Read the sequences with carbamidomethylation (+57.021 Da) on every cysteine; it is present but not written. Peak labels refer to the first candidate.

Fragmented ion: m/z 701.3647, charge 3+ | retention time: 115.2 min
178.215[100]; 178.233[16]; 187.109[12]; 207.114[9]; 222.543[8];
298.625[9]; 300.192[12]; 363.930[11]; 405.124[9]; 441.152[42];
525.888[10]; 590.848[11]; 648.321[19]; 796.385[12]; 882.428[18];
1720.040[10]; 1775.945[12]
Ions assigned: 648.321 [y5], 882.428 [y7], 300.192 [b3], 187.109 [b2]
Candidate sequences:
#1 SVLFQIFSQGISFPSWMK [60%]
#2 anything else [40%]
Neutral mass: 2101.072 Da

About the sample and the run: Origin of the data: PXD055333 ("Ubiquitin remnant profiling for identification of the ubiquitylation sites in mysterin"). Sample origin: Homo sapiens. The sample: strain: HEK293T; material: cells; genotype: mysterin RING finger mutant (H4014N) overexpression; extract: K-ε-GG ubiquitin remnant peptide enrichment. Protease used: trypsin. How were the spectra acquired? On Orbitrap Fusion Lumos, using HCD.